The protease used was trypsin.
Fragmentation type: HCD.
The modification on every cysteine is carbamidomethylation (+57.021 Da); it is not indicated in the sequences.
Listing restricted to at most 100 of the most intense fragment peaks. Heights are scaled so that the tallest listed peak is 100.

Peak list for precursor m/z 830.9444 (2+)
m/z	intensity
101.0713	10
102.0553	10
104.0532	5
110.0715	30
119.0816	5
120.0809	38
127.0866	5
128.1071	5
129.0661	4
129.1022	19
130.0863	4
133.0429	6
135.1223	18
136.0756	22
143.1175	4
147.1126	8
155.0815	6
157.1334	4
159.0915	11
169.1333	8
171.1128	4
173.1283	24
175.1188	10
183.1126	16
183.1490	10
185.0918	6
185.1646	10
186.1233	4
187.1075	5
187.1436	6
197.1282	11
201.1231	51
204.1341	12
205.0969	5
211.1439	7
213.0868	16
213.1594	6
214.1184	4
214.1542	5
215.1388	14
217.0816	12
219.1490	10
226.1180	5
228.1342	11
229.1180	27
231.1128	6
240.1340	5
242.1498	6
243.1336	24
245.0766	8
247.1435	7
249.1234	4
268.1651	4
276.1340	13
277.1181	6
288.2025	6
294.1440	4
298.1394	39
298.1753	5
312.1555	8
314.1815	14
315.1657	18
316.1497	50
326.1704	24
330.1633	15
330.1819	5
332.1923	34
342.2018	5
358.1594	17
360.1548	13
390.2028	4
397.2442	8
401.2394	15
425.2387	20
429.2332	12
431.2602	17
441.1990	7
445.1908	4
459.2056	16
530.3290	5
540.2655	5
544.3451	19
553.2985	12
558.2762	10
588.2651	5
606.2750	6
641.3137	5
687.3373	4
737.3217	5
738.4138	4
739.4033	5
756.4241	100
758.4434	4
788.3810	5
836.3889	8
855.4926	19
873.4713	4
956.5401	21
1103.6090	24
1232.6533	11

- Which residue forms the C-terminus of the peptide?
  K (lysine).

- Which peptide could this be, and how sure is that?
  VTDLEFTVPDLVQGK (almost certain, 99%)

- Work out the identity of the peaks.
  m/z 147.1126: y1
m/z 204.1341: y2
m/z 332.1923: y3
m/z 431.2602: y4
m/z 544.3451: y5
m/z 756.4241: y7
m/z 855.4926: y8
m/z 956.5401: y9
m/z 1103.6090: y10
m/z 1232.6533: y11
m/z 201.1231: b2
m/z 316.1497: b3
m/z 429.2332: b4
m/z 558.2762: b5
m/z 129.1022: y1-18
m/z 130.0863: y1-17
m/z 186.1233: y2-18
m/z 187.1075: y2-17
m/z 314.1815: y3-18
m/z 315.1657: y3-17
m/z 738.4138: y7-18
m/z 739.4033: y7-17
m/z 183.1126: b2-18
m/z 298.1394: b3-18
m/z 540.2655: b5-18
m/z 687.3373: b6-18
m/z 788.3810: b7-18
m/z 173.1283: a2
m/z 401.2394: a4
m/z 169.1333: internal VP-28
m/z 185.0918: internal PD-28
m/z 185.1646: internal LV-28
m/z 197.1282: internal VP
m/z 213.0868: internal PD
m/z 213.1594: internal LV
m/z 215.1388: internal LE-28
m/z 217.0816: internal TD
m/z 228.1342: internal VQ
m/z 229.1180: internal DL
m/z 231.1128: internal FT-18
m/z 243.1336: internal LE
m/z 249.1234: internal FT
m/z 277.1181: internal EF
m/z 298.1753: internal TVP
m/z 312.1555: internal VPD
m/z 326.1704: internal PDL
m/z 330.1633: internal TDL
m/z 358.1594: internal DLE
m/z 390.2028: internal LEF
m/z 425.2387: internal VPDL
m/z 459.2056: internal TDLE
m/z 553.2985: internal PDLVQ
m/z 101.0713: immonium Q
m/z 102.0553: immonium E
m/z 120.0809: immonium F

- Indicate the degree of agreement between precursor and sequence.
  Theoretical m/z 830.9433; mass error +1.4 ppm.

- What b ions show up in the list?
  b2, b3, b4 and b5.

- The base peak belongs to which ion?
  m/z 756.4241 is assigned as y7, that is, the last 7 residues (PDLVQGK), charge 1+.